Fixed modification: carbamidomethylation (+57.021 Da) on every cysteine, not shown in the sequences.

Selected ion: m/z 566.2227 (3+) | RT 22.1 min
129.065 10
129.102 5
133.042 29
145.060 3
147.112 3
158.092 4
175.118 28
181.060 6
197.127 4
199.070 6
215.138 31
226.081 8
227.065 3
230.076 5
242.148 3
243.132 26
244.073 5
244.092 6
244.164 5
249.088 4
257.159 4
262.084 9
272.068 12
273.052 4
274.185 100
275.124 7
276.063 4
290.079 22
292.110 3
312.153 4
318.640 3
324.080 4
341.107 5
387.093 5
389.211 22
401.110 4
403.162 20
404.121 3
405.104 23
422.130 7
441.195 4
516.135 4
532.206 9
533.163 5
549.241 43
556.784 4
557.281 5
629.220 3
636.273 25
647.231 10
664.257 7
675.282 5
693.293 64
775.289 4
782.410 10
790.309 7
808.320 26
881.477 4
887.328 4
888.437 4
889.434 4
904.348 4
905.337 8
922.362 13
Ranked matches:
1) IECEDQNDGSCDVR: 99%
PTMs: only the fixed ones
Error: -0.1 ppm
Intensity explained: 80%
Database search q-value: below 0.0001
Source protein: Filamin B (FLNB, A0A671XTP3)
Fragment ions:
- y1, 175.118
- y2, 274.185
- y3, 389.211
- y4, 549.241
- y4++, 275.124
- y5, 636.273
- y5++, 318.640
- y6, 693.293
- y7, 808.320
- y8, 922.362
- b2, 243.132
- b3, 403.162
- b4, 532.206
- b5, 647.231
- b6, 775.289
- y1-NH3, 158.092
- y2-NH3, 257.159
- y6-H2O, 675.282
- y7-H2O, 790.309
- y8-H2O, 904.348
- y8-NH3, 905.337
- b5-H2O, 629.220
- a2, 215.138
- int. GS, 145.060
- int. ND, 230.076
- int. DQ, 244.092
- int. EC-CO, 262.084
- int. EC-H2O, 272.068
- int. CD, 276.063
- int. EC, 290.079
- int. CED-H2O, 387.093
- int. CED, 405.104
- int. CEDQ, 533.163
- immonium C(cam), 133.042

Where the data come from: Biological source: Sparus aurata. Experimental condition: material: skin mucus; treatment: hypoxia. Digest: trypsin. Tandem mass spectra were obtained on Q Exactive.